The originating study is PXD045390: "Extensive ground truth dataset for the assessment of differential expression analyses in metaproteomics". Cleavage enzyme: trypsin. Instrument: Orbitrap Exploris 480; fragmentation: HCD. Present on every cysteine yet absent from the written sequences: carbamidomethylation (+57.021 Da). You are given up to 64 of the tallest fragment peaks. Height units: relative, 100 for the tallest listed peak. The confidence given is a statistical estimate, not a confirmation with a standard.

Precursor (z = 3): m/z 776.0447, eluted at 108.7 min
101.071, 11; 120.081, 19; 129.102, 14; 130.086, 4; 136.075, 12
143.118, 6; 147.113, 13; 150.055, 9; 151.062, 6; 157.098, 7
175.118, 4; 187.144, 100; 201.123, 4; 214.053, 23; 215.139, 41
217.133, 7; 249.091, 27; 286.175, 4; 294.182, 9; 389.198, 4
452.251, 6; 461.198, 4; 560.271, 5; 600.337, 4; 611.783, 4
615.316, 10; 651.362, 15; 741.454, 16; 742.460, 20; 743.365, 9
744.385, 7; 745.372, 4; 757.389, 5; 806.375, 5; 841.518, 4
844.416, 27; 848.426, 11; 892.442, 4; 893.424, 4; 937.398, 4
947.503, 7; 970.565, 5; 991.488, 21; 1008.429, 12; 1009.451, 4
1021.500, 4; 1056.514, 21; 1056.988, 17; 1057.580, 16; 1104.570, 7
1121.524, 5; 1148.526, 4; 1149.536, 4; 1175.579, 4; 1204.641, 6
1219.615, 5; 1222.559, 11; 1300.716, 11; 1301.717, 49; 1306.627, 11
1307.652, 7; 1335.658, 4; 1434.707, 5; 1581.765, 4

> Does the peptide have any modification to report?
None to report.

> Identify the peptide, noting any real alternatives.
TLADDKTFQSDLFTQYSAFK - 99%

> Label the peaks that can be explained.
{"imm(Q)": 101.071, "imm(F)": 120.081, "y1-H2O": 129.102, "y1-NH3": 130.086, "imm(Y)": 136.075, "y1": 147.113, "a2": 187.144, "b2": 215.139, "b3": 286.175, "y2": 294.182, "y4": 452.251, "b11(2+)": 611.783, "y5": 615.316, "y6": 743.365, "b7": 745.372, "y7": 844.416, "b8": 892.442, "y8": 991.488, "y18(2+)": 1056.514, "y9": 1104.570, "y10": 1219.615, "b11": 1222.559, "y11": 1306.627, "a12": 1307.652, "b12": 1335.658, "y12": 1434.707, "y13": 1581.765}